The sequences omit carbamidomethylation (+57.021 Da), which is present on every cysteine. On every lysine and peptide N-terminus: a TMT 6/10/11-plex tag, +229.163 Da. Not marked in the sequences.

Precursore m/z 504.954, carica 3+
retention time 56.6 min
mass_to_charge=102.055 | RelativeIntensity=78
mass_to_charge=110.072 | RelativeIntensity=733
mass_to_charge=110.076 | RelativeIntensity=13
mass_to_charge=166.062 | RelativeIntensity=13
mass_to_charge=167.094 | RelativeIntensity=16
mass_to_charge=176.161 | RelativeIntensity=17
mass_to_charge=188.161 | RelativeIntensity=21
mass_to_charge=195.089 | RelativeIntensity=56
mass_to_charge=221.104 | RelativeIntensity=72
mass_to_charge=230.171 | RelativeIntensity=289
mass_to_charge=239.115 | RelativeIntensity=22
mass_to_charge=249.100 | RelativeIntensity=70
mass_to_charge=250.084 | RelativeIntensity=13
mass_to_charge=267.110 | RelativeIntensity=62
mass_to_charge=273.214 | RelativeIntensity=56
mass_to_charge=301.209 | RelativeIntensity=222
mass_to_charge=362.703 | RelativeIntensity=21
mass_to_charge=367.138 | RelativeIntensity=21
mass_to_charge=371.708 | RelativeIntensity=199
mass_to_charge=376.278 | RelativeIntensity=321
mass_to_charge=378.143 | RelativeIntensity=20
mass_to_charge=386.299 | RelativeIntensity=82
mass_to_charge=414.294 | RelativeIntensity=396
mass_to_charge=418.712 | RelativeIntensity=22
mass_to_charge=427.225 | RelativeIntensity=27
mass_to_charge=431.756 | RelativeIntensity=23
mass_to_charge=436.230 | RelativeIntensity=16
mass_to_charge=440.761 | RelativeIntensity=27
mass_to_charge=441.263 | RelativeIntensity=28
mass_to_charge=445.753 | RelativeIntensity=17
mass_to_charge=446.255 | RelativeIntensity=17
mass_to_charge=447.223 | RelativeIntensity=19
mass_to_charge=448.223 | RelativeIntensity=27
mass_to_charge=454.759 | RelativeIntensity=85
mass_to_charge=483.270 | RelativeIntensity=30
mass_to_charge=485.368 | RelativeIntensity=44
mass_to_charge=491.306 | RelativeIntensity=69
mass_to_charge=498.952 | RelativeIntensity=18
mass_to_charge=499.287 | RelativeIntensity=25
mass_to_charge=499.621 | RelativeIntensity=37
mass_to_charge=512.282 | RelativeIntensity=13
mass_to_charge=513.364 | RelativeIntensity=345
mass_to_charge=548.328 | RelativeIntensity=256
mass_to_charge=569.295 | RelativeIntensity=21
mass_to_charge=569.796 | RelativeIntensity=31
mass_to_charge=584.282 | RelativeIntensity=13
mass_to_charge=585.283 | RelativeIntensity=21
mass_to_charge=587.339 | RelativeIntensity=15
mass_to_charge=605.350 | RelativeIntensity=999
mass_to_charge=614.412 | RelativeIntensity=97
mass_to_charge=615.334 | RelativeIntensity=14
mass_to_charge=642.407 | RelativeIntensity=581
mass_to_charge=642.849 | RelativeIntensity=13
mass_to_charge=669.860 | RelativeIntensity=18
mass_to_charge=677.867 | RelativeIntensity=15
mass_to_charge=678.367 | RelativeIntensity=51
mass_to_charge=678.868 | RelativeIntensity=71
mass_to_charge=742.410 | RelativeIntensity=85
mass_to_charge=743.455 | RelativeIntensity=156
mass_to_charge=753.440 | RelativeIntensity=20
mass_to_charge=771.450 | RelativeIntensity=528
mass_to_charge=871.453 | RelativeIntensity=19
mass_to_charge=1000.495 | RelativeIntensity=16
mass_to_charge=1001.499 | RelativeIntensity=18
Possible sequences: {"AIVEEHGGDK": 0.99}
Chemical formula: C60[13C]8H111N15[15N]2O21; Monoisotopic mass: 1511.8350 Da; Share of listed intensity explained: 91%; Neutral mass: 1511.840 Da; Order taken from the database: none
Fragment ions: 376.278 y1, 491.306 y2, 548.328 y3, 605.350 y4, 742.410 y5, 371.708 y5²⁺, 871.453 y6, 436.230 y6²⁺, 1000.495 y7, 301.209 b1, 414.294 b2, 513.364 b3, 642.407 b4, 771.450 b5, 454.759 b6²⁺, 483.270 b7²⁺, 569.295 b9²⁺, 587.339 y4-H2O, 362.703 y5-H2O²⁺, 427.225 y6-H2O²⁺, 753.440 b5-H2O, 445.753 b6-H2O²⁺, 273.214 a1, 386.299 a2, 485.368 a3, 614.412 a4, 743.455 a5, 498.952 precursor-H2O³⁺, 167.094 int(HG-CO), 195.089 int(HG), 239.115 int(EH-CO), 249.100 int(EH-H2O), 267.110 int(EH), 367.138 int(HGGD), 102.055 imm E, 110.072 imm H, 230.171 tag ion, 446.255 b6-H2O²⁺+i, 499.287 precursor-H2O³⁺+i, 499.621 precursor-H2O³⁺+2i, 1001.499 y7+i

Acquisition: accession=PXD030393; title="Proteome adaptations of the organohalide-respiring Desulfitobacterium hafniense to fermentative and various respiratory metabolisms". The sample comes from Desulfitobacterium hafniense DCB-2. Sample details: strain: DCB-2; material: cells; extract: OFF-Gel peptide fraction; fraction: 01. Digestion enzyme: trypsin. Spectra were acquired by HCD fragmentation; the instrument was Orbitrap Fusion Lumos.